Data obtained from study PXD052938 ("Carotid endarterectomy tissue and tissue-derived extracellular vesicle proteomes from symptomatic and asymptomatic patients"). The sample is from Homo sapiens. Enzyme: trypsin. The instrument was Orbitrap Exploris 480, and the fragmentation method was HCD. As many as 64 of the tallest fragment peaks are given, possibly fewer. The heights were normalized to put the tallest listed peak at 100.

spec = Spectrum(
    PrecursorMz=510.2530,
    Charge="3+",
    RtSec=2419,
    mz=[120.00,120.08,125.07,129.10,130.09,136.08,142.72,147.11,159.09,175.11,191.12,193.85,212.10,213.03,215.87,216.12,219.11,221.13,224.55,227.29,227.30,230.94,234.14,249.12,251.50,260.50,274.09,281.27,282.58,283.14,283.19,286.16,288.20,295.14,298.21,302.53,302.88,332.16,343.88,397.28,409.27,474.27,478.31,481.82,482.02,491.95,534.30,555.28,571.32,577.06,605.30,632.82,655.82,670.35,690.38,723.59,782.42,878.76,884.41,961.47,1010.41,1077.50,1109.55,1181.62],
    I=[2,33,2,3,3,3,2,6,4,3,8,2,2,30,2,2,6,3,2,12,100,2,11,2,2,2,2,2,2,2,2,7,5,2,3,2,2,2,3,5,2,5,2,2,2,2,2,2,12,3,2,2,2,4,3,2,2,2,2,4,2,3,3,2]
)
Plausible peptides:
1) FATTFYQHLADSK, probability 0.99
Modified residues: none
Calculated monoisotopic mass: 1527.7358 Da
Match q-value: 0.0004
Protein match: Antithrombin-III (SERPINC1, P01008)
Location: 90-102
Measured neutral mass: 1527.737 Da
Fragment ions:
120.08,F immonium
129.10,y1-H2O
130.09,y1-NH3
136.08,Y immonium
147.11,y1
191.12,a2
219.11,b2
234.14,y2
555.28,b9^2+
605.30,y10^2+
655.82,y11^2+
670.35,y6
961.47,y8
1109.55,b9